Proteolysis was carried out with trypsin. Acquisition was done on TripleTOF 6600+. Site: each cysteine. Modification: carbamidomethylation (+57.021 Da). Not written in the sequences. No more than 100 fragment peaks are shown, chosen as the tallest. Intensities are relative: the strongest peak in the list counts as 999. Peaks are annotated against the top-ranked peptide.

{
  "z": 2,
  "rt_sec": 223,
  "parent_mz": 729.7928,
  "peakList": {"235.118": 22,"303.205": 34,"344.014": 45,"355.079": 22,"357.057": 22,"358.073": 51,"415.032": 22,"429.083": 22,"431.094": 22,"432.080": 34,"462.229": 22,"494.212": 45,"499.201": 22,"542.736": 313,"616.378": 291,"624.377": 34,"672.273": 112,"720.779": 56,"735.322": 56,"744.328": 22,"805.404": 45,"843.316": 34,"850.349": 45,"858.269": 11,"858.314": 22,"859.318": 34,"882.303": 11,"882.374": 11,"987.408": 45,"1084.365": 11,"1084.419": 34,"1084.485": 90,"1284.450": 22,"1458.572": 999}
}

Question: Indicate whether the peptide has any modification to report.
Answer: No, none.

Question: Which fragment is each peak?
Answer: 462.229 [y4]; 735.322 [y7 +GSE]; 850.349 [y8 +D]; 987.408 [y9 +H]; 494.212 [y9^2]; 542.736 [y10^2 +P]; 672.273 [y13^2 +GSD]; 1084.365 [b11]; 1284.450 [b13 +AE]; 720.779 [parent-H2O^2]; 1458.572 [parent]

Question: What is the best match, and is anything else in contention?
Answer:
1) DGSDPHDGSESAER (0.99)

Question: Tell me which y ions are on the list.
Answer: y4, y7, y8, y9, y10 and y13.

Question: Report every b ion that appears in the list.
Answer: b11 and b13.

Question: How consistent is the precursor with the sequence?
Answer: The error is +3.8 ppm, given a calculated m/z of 729.7900.